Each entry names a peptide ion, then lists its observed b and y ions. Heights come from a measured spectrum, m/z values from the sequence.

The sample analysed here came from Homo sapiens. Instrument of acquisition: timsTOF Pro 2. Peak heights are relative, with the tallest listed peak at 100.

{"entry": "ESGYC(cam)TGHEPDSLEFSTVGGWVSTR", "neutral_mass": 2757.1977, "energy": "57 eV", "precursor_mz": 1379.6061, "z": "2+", "mz_array": [363.199, 462.267, 648.346, 705.368, 892.325, 1049.537, 1433.564], "intensity_array": [100, 26, 66, 50, 35, 46, 68], "ion": ["y3", "y4", "y5", "y6", "b8", "y10", "b13"]}

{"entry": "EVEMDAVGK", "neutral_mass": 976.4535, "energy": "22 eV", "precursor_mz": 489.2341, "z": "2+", "mz_array": [204.134, 303.203, 358.161, 374.240, 489.267, 604.228, 620.307, 749.350, 848.418], "intensity_array": [21, 13, 13, 13, 19, 9, 17, 100, 6], "ion": ["y2", "y3", "b3", "y4", "y5", "b5", "y6", "y7", "y8"]}

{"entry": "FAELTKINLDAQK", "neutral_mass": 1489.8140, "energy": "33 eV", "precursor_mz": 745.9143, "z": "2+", "mz_array": [461.235, 461.239, 562.287, 574.320, 690.382, 917.509, 1030.589, 1030.593], "intensity_array": [59, 100, 33, 40, 39, 89, 45, 93], "ion": ["y4", "b4", "b5", "y5", "b6", "b8", "y9", "b9"]}

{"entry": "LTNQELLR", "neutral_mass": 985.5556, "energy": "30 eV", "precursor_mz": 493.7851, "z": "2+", "mz_array": [288.203, 401.287, 530.330, 658.388, 772.431, 873.479], "intensity_array": [46, 63, 35, 71, 40, 100], "ion": ["y2", "y3", "y4", "y5", "y6", "y7"]}

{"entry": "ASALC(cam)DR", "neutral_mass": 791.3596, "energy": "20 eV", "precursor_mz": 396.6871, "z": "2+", "mz_array": [230.114, 450.177, 563.261, 634.298, 721.330], "intensity_array": [65, 100, 64, 69, 30], "ion": ["b3", "y3", "y4", "y5", "y6"]}

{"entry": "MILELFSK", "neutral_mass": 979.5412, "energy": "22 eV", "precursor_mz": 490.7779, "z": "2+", "mz_array": [245.132, 358.216, 381.213, 487.258, 494.297, 600.343, 623.340, 736.424, 747.411, 834.443, 849.508], "intensity_array": [25, 17, 11, 40, 22, 9, 37, 100, 13, 17, 39], "ion": ["b2", "b3", "y3", "b4", "y4", "b5", "y5", "y6", "b6", "b7", "y7"]}

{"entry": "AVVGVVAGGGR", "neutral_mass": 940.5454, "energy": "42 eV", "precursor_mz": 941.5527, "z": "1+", "mz_array": [327.203, 426.271, 516.289, 596.377, 653.398, 767.441], "intensity_array": [17, 83, 100, 98, 45, 69], "ion": ["b4", "b5", "y6", "b7", "b8", "b10"]}

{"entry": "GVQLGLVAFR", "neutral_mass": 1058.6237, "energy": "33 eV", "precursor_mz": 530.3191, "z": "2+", "mz_array": [393.224, 492.293, 605.377, 662.398, 775.482, 903.541], "intensity_array": [38, 22, 40, 62, 100, 31], "ion": ["y3", "y4", "y5", "y6", "y7", "y8"]}

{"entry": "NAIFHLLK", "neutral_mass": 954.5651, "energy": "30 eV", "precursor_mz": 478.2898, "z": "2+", "mz_array": [299.171, 373.281, 510.340, 583.299, 657.408, 696.383, 770.492, 841.529], "intensity_array": [35, 51, 51, 18, 100, 20, 41, 43], "ion": ["b3", "y3", "y4", "b5", "y5", "b6", "y6", "y7"]}

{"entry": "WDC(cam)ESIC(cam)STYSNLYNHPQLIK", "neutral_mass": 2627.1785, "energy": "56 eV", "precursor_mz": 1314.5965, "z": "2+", "mz_array": [373.281, 598.392, 678.219, 735.451, 791.303, 849.494, 1125.641, 1326.716], "intensity_array": [17, 31, 49, 100, 36, 47, 24, 26], "ion": ["y3", "y5", "b5", "y6", "b6", "y7", "y9", "y11"]}